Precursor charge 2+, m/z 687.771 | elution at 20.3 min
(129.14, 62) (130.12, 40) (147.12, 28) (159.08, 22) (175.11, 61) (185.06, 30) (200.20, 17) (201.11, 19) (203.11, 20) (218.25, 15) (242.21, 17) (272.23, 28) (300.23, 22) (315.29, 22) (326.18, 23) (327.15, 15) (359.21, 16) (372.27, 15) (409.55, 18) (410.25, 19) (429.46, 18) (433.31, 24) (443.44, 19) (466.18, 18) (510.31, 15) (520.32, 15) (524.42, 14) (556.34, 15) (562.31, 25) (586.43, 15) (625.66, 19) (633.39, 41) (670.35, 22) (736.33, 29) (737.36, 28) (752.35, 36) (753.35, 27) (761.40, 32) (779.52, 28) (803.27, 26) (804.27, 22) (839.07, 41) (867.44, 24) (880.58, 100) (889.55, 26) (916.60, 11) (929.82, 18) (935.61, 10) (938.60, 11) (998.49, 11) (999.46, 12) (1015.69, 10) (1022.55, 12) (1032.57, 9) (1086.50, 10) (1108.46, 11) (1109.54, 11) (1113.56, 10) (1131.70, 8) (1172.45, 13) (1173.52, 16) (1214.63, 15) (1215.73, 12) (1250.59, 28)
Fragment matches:
752.35 y6
867.44 y7 +D
998.49 y8 +M
1172.45 y10 +SS
203.11 b2 +TT
185.06 b2-H2O
272.23 b3-H2O
359.21 b4-H2O
175.11 y1 or a2
Matches:
  TTSSMDPSDM[Oxidation]MR (low)
  TTSSMDPSDMM[Oxidation]R (low)
Protein: MAP/microtubule affinity-regulating kinase 3 (Mark3, Q03141) | Protein positions: 666-677 | Species: Mus musculus | Observed mass: 1373.527 Da

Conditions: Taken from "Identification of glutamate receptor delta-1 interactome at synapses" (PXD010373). The biological source of the sample is Mus musculus. Protein digestion was performed with trypsin. Peptides were fragmented with HCD and the spectra were recorded on Orbitrap Fusion Lumos. Fragment tolerance: 0.5 m/z.